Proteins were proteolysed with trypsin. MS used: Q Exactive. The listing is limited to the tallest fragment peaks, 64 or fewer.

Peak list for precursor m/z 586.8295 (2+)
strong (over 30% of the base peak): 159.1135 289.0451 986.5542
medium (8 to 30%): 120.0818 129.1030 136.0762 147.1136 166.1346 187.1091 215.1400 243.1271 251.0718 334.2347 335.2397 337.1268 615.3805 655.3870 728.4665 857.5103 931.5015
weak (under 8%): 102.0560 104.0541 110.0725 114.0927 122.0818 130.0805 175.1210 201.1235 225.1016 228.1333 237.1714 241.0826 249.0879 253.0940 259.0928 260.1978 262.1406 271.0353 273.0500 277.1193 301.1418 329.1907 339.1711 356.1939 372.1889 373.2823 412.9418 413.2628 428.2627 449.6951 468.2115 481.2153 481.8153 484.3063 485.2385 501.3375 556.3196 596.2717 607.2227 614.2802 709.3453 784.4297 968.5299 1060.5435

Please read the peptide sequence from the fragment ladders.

The precursor, m/z 586.8295 with charge state 2+, has neutral mass 1171.644 Da.

Start at 19.018 (water plus a proton) and follow the y series from the C-terminus:
y1 147.1136: +128.0958 = K
y2 260.1978: +113.0842 = L/I
y3 373.2823: +113.0845 = L/I
y4 501.3375: +128.0552 = Q
y5 615.3805: +114.0430 = N
y6 728.4665: +113.0860 = L/I
y7 857.5103: +129.0438 = E
y8 986.5542: +129.0439 = E
Remainder from the last y ion to MH+: 186.10 = tentatively W, or S + V, order unknown

Together the steps give (186.10 Da)EELNQLLK, with each open stretch written as its mass. Each L may be isoleucine.

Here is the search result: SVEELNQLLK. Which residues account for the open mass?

186.10 Da is SV, whose residues add up to 186.100.
The whole peptide comes to 1171.645 Da, against 1171.644 measured.

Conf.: confident, 99%
Fragment assignments: y1+ 147.1136; y2+ 260.1978; y3+ 373.2823; y4+ 501.3375; y5+ 615.3805; y6+ 728.4665; y7+ 857.5103; y8+ 986.5542; b2+ 187.1091; y1-H2O+ 129.1030; y4-NH3+ 484.3063; y8-H2O+ 968.5299; a2+ 159.1135; int(LNQ) 356.1939; int(ELNQ) 485.2385; imm(E) 102.0560